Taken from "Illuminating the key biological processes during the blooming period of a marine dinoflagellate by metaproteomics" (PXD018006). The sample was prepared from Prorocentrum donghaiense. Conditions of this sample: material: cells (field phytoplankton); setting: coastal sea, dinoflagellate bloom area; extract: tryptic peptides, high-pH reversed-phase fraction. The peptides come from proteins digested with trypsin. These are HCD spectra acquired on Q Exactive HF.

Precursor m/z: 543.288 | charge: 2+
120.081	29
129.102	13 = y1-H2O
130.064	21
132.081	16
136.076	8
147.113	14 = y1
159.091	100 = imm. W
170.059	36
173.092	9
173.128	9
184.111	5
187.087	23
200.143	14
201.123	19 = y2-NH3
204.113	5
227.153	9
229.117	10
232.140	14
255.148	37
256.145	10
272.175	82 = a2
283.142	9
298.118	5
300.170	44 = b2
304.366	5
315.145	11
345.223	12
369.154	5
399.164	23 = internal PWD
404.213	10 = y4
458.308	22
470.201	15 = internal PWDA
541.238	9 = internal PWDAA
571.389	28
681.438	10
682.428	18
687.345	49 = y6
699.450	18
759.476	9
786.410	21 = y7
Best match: WLVPWDAAK
How sure: 0.90
PTMs: none | Chemical formula: C54H76N12O12 | Calculated monoisotopic mass: 1084.5706 Da | Bond coverage: 4 of 8 | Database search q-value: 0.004 | Protein match: Uncharacterized protein (PCOR1329_LOCUS74519, A0ABN9XD92) | Position in protein: 147-155 | Observed mass: 1084.561 Da | Termini: one end was not made by the enzyme